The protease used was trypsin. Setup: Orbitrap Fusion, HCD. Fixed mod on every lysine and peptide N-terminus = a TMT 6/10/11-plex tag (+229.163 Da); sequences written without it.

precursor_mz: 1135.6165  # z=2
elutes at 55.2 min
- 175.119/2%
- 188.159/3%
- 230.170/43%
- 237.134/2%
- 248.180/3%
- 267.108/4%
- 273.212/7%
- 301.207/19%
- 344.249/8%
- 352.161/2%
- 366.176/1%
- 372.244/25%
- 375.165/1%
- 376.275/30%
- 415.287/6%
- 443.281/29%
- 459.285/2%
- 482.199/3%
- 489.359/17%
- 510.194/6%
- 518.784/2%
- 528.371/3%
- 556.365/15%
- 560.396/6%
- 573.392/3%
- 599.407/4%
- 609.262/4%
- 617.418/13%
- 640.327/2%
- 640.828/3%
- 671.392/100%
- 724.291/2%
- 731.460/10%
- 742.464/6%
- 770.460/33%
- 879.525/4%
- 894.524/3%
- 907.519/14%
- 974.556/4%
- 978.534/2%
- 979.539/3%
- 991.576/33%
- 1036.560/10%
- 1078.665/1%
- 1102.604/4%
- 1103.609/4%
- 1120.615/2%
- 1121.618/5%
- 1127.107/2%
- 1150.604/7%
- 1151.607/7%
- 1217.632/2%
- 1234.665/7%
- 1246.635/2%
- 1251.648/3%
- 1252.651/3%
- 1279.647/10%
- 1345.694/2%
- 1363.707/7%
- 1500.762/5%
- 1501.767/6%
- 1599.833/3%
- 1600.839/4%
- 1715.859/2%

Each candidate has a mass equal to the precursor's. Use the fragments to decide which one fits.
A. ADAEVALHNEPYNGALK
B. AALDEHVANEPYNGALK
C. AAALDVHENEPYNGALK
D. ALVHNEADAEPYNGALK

C.

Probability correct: 99%
Labelled peaks:
230.17 → intact tag
237.13 → int. VH
267.11 → int. HE
273.21 → a1+
301.21 → b1+
344.25 → a2+
352.16 → int. DVH
366.18 → int. VHE
372.24 → b2+
375.17 → int. PYN
376.28 → y1+
415.29 → a3+
443.28 → b3+
489.36 → y2+
510.19 → int. HENE
518.78 → b8++
528.37 → a4+
556.37 → b4+
560.40 → y3+
599.41 → y4-H2O+
617.42 → y4+
640.33 → b10++
671.39 → b5+
731.46 → y5+
742.46 → a6+
770.46 → b6+
879.53 → a7+
894.52 → y6+
907.52 → b7+
974.56 → y7-NH3+
991.58 → y7+
1036.56 → b8+
1102.60 → y8-H2O+
1103.61 → y8-H2O+ iso1
1120.62 → y8+
1127.11 → parent-NH3++
1150.60 → b9+
1151.61 → b9+ iso1
1217.63 → y9-NH3+
1234.67 → y9+
1251.65 → a10+
1252.65 → a10+ iso1
1279.65 → b10+
1345.69 → y10-H2O+
1363.71 → y10+
1500.76 → y11+
1501.77 → y11+ iso1
1599.83 → y12+
1600.84 → y12+ iso1